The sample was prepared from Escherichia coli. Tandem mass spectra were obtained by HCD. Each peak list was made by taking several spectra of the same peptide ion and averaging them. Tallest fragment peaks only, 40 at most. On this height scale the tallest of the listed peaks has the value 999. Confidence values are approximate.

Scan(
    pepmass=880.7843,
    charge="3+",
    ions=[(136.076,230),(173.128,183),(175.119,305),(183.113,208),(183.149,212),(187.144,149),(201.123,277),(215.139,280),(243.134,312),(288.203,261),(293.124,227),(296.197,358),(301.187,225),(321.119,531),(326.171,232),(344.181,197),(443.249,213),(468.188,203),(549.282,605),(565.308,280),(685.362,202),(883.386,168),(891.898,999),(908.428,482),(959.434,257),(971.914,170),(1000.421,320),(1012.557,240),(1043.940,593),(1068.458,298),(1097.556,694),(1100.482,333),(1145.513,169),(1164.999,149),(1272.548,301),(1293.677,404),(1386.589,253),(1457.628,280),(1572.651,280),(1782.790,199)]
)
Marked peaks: 175.119 (y1); 288.203 (y2); 296.197 (b3-NH3); 685.362 (y6); 959.434 (y8); 1012.557 (b9); 1145.513 (y9)
ID: KLAVNC[Carbamidomethyl]VINPLTATWNC[Carbamidomethyl]PNGELR (confidence 90%)
PTMs: carbamidomethylation on C6 and carbamidomethylation on C17; Chemical formula: C114H186N34O34S2; Theoretical neutral mass: 2639.3312 Da; Intensity explained: 15%; Bond coverage: 6 of 22; Residues the ladder does not order: K1-N9, P10-T14, N16-C17, P18-E21